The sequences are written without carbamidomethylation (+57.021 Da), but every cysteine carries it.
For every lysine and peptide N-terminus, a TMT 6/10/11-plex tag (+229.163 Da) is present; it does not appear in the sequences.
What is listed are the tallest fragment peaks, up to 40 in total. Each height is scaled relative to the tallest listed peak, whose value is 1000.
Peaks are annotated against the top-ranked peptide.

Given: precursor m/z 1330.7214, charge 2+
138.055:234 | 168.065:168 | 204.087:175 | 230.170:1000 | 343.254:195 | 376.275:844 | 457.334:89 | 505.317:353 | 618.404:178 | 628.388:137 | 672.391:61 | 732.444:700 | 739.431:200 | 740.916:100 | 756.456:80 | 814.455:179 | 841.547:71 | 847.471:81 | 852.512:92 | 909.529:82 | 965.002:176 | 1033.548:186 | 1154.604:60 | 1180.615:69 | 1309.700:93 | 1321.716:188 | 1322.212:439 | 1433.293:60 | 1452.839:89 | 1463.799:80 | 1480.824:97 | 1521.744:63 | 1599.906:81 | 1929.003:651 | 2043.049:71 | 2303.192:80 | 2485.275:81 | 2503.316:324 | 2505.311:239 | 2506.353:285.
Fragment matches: {"intact tag": 230.17, "y1": 376.28, "y4": 732.44, "b14": 1929.00, "precursor-NH3++": 1322.21, "y2": 505.32, "b4-NH3": 739.43, "b1": 343.25, "precursor-H2O++": 1321.72, "y6": 1033.55, "b12++": 814.46, "y3": 618.40, "b14++": 965.00, "b11++": 740.92, "b11": 1480.82, "b5-NH3": 852.51, "a11": 1452.84, "b6-NH3": 909.53, "y5": 847.47, "b4": 756.46, "b11-NH3": 1463.80, "b15": 2043.05, "y7": 1180.62, "y10-NH3": 1521.74}
Leading candidate: LREQLGPVTQEFWDNLEK - 0.99
Precursor error: -3.5 ppm; Share of listed intensity explained: 73%; Backbone bonds with an ion: 9 of 17; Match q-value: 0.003; Neutral mass: 2659.428 Da

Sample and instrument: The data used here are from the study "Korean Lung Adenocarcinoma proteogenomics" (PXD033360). Sample origin: Homo sapiens. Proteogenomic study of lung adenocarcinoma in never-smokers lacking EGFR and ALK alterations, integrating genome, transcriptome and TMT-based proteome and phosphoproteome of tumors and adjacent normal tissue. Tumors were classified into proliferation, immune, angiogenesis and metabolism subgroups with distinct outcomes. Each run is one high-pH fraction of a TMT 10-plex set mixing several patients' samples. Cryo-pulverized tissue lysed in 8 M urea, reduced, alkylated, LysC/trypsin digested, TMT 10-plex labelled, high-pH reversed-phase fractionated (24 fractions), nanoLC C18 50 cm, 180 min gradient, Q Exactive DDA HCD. Recorded for this sample: material: lung tissue; clinical group: never-smoker lung adenocarcinoma without EGFR or ALK alteration; extract: tryptic peptides, high-pH reversed-phase fraction, global proteome; fraction: 20. For digestion, trypsin was used. For these measurements the instrument was Q Exactive and fragmentation was done by HCD.